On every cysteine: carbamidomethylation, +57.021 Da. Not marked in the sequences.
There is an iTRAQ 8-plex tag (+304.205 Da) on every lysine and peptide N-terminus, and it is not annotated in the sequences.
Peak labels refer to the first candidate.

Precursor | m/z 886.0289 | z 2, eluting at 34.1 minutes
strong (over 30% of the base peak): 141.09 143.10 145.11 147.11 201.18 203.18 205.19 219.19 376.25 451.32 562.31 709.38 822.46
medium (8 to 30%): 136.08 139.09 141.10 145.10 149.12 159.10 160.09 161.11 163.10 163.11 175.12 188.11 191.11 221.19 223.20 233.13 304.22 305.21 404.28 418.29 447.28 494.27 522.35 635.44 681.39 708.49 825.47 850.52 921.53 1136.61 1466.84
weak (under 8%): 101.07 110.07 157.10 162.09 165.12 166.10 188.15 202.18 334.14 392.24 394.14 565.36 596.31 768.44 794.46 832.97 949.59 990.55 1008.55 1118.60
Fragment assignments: 451.32 y1 +K, 522.35 y2 +A, 635.44 y3 +I, 850.52 y5 +SQ, 949.59 y6 +V, 376.25 b1 +A, 447.28 b2 +A, 562.31 b3 +D, 709.38 b4 +F, 822.46 b5 +L, 921.53 b6 +V, 1008.55 b7 +S, 1136.61 b8 +Q, 990.55 b7-H2O, 1118.60 b8-H2O, 681.39 a4, 794.46 a5, 334.14 internal ADF, 101.07 immonium Q, 305.21 intact tag
Peptide: AADFLVSQIAK [99%]
Mods: only the fixed ones
Chemical formula: C67[13C]14H135N19[15N]2O22
Matched intensity: 36%
Bond coverage: 10 of 10
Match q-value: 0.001
Protein: Chaperonin GroEL (groEL1, B0JUI2)
Location: 122-132
Organism: Microcystis aeruginosa
Neutral mass: 1770.043 Da
Order not fixed by the main ion series: none

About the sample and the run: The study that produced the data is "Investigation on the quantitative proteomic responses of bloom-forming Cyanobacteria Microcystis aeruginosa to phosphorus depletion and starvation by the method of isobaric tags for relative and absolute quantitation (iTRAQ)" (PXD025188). The sample analysed here came from Microcystis aeruginosa. Cells ground in liquid nitrogen, TCA/acetone precipitation, SDT lysis, FASP trypsin digestion, 8-plex iTRAQ labelling, pooled, SCX fractionation into 15 fractions, C18 nanoLC-MS/MS (60 min) on Q Exactive, positive mode, top-10 HCD. Experimental condition: strain: FACHB-905; material: cells; medium: BG-11 with varied phosphorus; time: 7 days; mixed conditions: phosphorus 5.4 mg/L (2 replicates), 0.054 mg/L (3 replicates), 0 mg/L (3 replicates); fraction: SCX fraction 6. Enzyme: trypsin. Instrument and fragmentation method: Q Exactive HF, HCD.